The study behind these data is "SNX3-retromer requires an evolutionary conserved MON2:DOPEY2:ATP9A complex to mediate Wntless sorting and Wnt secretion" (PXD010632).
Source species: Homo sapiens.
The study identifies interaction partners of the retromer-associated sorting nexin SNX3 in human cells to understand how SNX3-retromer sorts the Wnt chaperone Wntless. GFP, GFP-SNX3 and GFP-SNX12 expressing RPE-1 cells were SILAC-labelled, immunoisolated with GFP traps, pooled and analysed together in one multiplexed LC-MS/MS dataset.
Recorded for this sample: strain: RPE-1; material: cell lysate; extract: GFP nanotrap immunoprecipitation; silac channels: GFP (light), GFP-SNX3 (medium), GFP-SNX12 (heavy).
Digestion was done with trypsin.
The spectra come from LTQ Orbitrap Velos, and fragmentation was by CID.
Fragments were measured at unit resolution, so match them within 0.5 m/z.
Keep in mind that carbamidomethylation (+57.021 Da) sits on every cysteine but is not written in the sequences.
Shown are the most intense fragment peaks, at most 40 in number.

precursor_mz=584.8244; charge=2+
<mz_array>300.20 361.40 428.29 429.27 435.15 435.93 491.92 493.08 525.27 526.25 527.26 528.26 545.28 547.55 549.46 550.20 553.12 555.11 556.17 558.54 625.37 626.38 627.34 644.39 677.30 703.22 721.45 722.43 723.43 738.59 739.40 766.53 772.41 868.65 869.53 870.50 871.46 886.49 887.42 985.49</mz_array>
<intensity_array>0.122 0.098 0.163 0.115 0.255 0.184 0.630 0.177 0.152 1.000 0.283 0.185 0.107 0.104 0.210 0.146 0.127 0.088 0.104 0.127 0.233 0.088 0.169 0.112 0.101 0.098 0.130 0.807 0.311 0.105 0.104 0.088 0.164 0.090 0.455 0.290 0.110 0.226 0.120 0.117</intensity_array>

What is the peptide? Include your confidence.
GEIFFFK(+4.03)DR(+6.02), secure

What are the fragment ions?
722.43 -> y5, 491.92 -> y7++, 869.53 -> y6, 723.43 -> y5 M+1, 870.50 -> y6 M+1, 428.29 -> y3, 300.20 -> b3

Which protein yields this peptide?
72 kDa type IV collagenase (MMP2, P08253), residues 483 to 491.

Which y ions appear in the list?
y3, y5, y6 and y7.

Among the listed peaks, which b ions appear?
b3.